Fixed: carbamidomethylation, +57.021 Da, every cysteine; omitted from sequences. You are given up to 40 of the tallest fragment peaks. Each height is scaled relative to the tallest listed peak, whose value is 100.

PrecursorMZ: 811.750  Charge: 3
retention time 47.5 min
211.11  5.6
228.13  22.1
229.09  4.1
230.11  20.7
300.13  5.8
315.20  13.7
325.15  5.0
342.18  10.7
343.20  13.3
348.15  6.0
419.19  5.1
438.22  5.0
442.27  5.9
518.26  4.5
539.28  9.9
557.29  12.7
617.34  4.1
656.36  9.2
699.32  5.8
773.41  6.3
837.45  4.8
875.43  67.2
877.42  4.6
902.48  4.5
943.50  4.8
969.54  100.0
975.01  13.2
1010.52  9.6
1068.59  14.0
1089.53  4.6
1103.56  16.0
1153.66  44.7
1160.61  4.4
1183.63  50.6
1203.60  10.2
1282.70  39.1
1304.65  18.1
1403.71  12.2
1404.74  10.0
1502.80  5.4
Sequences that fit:
1. INN(deam)AAFEAVVVTNTIPQEDKMK, 75%
2. INNAAFEAVVVTNTIPQEDKMK isolated at M+1, 15%
Source protein: Ribose-phosphate pyrophosphokinase 2 (PRPS2, P11908)
Protein positions: 261-282
Measured neutral mass: 2432.228 Da
Assigned peaks (first sequence): 211.11 -> b2-NH3 | 228.13 -> b2 | 325.15 -> b3-H2O | 348.15 -> int AFE | 419.19 -> int AAFE | 438.22 -> y7^2+ | 875.43 -> y7 | 975.01 -> y17^2+ | 1010.52 -> y18^2+ | 1103.56 -> y20^2+ | 1203.60 -> y10 | 1304.65 -> y11 | 1403.71 -> y12 | 1502.80 -> y13

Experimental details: Origin (species): Homo sapiens. Enzyme used for proteolysis: trypsin. Spectra were acquired by HCD fragmentation.